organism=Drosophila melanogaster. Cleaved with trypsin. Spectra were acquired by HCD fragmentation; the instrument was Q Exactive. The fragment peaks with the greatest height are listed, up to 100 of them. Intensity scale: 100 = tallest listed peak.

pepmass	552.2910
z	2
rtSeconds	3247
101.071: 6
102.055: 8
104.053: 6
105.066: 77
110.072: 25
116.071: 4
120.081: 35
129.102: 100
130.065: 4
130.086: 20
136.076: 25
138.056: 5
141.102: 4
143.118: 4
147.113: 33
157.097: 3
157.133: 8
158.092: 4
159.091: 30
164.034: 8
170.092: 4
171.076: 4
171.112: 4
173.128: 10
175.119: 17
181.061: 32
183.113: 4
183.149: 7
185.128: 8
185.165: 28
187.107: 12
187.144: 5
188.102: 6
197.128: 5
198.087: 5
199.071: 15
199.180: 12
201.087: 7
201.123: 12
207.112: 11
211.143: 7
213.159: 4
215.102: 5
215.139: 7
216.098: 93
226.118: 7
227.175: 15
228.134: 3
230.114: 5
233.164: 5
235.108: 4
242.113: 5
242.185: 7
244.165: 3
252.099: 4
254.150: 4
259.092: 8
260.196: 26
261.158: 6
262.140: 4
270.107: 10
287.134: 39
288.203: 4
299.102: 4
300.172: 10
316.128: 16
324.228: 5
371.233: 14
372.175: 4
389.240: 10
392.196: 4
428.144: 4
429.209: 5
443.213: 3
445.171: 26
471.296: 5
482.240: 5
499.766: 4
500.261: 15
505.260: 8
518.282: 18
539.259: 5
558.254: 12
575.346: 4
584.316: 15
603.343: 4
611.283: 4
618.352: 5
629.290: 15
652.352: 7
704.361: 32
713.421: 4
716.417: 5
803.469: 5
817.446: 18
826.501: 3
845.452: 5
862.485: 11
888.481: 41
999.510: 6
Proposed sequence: SQALWEEIK
Estimated confidence: 99%
Elemental formula: C50H78N12O16 | Mass error: +1.4 ppm | Taxon: Drosophila melanogaster | Order taken from the database: S1-Q2
Annotation: 101.071 (imm. Q), 102.055 (imm. E), 129.102 (y1-H2O), 130.086 (y1-NH3), 147.113 (y1), 159.091 (imm. W), 188.102 (a2), 198.087 (b2-H2O), 199.071 (b2-NH3), 216.098 (b2), 242.185 (y2-H2O), 260.196 (y2), 270.107 (b3-NH3), 287.134 (b3), 372.175 (int(EEI)), 389.240 (y3), 445.171 (int(WEE)), 499.766 (y8-H2O(2+)), 500.261 (y8-NH3(2+)), 518.282 (y4), 558.254 (int(LWEE)), 704.361 (y5), 817.446 (y6), 888.481 (y7), 999.510 (y8-NH3)